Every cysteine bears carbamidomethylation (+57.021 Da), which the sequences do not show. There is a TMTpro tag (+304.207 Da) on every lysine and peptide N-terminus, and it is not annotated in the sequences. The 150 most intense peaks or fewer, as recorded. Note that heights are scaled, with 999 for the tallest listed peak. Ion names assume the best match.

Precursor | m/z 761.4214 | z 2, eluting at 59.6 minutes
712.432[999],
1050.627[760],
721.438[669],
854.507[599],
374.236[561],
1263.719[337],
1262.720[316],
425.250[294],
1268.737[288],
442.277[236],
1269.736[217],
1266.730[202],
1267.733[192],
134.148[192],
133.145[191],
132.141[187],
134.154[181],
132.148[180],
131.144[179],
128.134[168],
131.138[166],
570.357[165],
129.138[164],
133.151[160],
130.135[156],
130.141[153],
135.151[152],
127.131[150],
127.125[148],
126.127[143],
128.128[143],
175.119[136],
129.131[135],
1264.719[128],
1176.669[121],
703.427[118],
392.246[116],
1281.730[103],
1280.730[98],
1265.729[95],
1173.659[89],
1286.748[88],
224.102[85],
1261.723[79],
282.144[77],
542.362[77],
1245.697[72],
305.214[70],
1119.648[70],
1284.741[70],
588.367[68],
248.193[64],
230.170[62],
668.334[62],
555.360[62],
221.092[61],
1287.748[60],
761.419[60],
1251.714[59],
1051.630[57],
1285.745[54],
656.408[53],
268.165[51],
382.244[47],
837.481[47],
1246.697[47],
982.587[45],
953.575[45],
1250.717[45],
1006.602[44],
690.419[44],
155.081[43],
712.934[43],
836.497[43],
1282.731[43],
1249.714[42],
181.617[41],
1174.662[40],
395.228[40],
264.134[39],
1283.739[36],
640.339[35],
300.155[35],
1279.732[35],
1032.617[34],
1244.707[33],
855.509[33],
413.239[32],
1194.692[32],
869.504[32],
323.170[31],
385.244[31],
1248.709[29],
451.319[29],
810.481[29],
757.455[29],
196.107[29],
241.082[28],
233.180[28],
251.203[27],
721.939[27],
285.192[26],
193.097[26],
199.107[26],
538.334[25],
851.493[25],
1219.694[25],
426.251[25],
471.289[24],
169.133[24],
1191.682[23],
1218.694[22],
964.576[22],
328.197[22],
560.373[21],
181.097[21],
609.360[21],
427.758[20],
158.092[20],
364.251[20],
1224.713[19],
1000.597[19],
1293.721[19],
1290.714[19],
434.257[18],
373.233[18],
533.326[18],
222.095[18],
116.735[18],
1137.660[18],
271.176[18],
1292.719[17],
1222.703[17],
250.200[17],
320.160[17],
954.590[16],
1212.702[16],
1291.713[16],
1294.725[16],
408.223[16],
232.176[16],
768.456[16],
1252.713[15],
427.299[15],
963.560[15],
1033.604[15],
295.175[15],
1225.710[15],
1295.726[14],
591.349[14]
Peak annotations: 126.13 reporter, 127.13 reporter, 127.13 reporter, 128.13 reporter, 128.13 reporter, 129.13 reporter, 129.14 reporter, 130.14 reporter, 130.14 reporter, 131.14 reporter, 131.14 reporter, 132.14 reporter, 132.15 reporter, 133.15 reporter, 133.15 reporter, 134.15 reporter, 134.15 reporter, 135.15 reporter, 155.08 internal PG, 158.09 y1-NH3, 175.12 y1, 181.10 internal PT-H2O, 199.11 internal PT, 268.17 internal LPG, 271.18 y2-NH3, 282.14 internal PTT-H2O, 300.16 internal PTT, 305.21 tag ion, 328.20 y3-NH3, 395.23 internal PVPT, 413.24 internal PTTL, 425.25 y4-NH3, 426.25 y4-NH3 13C, 427.76 y8(2+), 442.28 y4, 471.29 b2-H3PO4, 538.33 y5-NH3, 555.36 y5, 570.36 b3-H3PO4, 609.36 internal PVPTTL, 640.34 a3, 656.41 y6, 668.33 b3, 712.43 p-H3PO4(2+), 712.93 p-H3PO4(2+) 13C, 757.46 y7, 761.42 p(2+), 768.46 b5-H3PO4, 836.50 y8-H2O, 837.48 y8-NH3, 854.51 y8, 855.51 y8 13C, 869.50 b6-H3PO4, 953.58 y9, 982.59 b7-H3PO4, 1032.62 y10-H2O, 1033.60 y10-NH3, 1050.63 y10, 1051.63 y10 13C
Putative peptide: S[+79.9663]PVPTTLPGLR (0.99)
Chemical formula: C59[13C]7H114N15[15N]2O21P; Monoisotopic mass: 1520.8288 Da; Precursor mass error: -0.4 ppm; Share of listed intensity explained: 55%; Protein match: Tensin-2 (TNS2, Q63HR2); Position in protein: 1003-1013; Observed mass: 1520.828 Da; Order not shown by the fragments: P8-L10

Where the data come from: Organism of origin: Homo sapiens. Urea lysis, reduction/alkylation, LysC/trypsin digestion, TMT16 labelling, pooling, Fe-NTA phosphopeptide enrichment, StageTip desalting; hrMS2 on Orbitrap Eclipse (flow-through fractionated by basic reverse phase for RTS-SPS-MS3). The sample: strain: RPE1; material: cells; tmt mix: wild type and Cdh1 mutant, barasertib and untreated. Protein digestion was performed with trypsin. Spectra were acquired by HCD fragmentation; the instrument was Orbitrap Eclipse.